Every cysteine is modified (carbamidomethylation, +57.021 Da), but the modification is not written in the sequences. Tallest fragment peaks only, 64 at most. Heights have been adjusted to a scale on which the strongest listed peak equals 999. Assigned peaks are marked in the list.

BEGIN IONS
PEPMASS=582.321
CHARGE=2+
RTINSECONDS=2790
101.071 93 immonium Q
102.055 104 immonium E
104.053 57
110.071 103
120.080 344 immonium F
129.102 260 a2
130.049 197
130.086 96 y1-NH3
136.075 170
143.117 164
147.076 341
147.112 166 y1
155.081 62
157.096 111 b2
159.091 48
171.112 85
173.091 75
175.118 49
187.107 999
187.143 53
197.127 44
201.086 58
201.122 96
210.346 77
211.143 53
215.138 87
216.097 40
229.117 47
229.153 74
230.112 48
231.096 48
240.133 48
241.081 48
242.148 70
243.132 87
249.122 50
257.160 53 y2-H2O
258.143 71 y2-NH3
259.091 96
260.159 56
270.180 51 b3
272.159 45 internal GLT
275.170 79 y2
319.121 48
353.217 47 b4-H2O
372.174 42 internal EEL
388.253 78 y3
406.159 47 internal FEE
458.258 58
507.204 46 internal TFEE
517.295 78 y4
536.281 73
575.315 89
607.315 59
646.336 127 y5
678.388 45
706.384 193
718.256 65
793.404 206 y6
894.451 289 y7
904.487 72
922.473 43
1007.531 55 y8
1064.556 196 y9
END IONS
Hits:
  VGLTFEELQK, confident, 99%
Molecular formula: C53H86N12O17
Calculated monoisotopic mass: 1162.6234 Da
Explained intensity: 39%
Cleavages seen: 9 of 9
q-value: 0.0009
Protein match: Sodium channel and clathrin linker 1-like (LOC116295563, A0A6P8HSC0)
Observed mass: 1162.627 Da
Order not fixed by the main ion series: none

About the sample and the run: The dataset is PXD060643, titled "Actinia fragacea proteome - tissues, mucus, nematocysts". The sample was sourced from Actinia fragacea. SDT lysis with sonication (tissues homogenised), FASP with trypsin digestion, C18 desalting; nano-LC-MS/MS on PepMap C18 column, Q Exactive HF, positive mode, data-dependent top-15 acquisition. The sample: extract: SDT buffer protein extract, trypsin digest. The digest was prepared with trypsin. Source instrument: Q Exactive HF.